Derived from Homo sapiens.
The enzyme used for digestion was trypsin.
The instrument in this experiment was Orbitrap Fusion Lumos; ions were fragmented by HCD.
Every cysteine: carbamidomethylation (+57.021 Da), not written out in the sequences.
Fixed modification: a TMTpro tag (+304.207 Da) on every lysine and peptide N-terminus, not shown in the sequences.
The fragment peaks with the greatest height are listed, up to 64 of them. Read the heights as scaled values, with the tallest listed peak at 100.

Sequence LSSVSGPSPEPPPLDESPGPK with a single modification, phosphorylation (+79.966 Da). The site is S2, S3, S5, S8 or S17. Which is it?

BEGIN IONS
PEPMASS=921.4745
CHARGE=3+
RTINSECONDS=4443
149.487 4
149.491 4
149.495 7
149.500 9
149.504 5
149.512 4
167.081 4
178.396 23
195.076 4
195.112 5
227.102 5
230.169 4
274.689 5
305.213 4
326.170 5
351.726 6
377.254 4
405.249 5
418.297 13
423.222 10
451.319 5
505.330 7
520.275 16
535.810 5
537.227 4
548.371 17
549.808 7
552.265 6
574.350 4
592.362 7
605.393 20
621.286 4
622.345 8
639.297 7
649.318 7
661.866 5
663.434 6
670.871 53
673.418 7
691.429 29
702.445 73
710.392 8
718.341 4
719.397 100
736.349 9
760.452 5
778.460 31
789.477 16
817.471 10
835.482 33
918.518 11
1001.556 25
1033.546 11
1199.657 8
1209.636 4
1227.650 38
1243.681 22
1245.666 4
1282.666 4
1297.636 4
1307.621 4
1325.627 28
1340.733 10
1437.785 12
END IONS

Fits S8, not S5: b5 at 778.460 and b6 at 835.482. The ions b4 at 691.429, b5 at 778.460 and b6 at 835.482 fit S8 and not S3. There is a fit between b4 at 691.429, b5 at 778.460 and b6 at 835.482 and S8, and none between b4 at 691.429, b5 at 778.460 and b6 at 835.482 and S2. S8 is the modified position, so the peptide reads LSSVSGPS(ph)PEPPPLDESPGPK.

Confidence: 0.99
Peaks accounted for:
451.319 y1
548.371 y2
274.689 y2++
605.393 y3
702.445 y4
351.726 y4++
789.477 y5
918.518 y6
1033.546 y7
1243.681 y9
622.345 y9++
1340.733 y10
670.871 y10++
1437.785 y11
719.397 y11++
418.297 b1
505.330 b2
592.362 b3
691.429 b4
778.460 b5
835.482 b6
1325.627 b10
661.866 y10-H2O++
710.392 y11-H2O++
574.350 b3-H2O
673.418 b4-H2O
760.452 b5-H2O
817.471 b6-H2O
1001.556 b8-H3PO4
1227.650 b10-H3PO4
1307.621 b10-H2O
663.434 a4
1297.636 a10
195.112 int PP
227.102 int PE
326.170 int PLD
405.249 int PPPL
423.222 int PPLD
520.275 int PPPLD
552.265 int PPLDE
639.297 int PPLDES
649.318 int PPPLDE
305.213 intact tag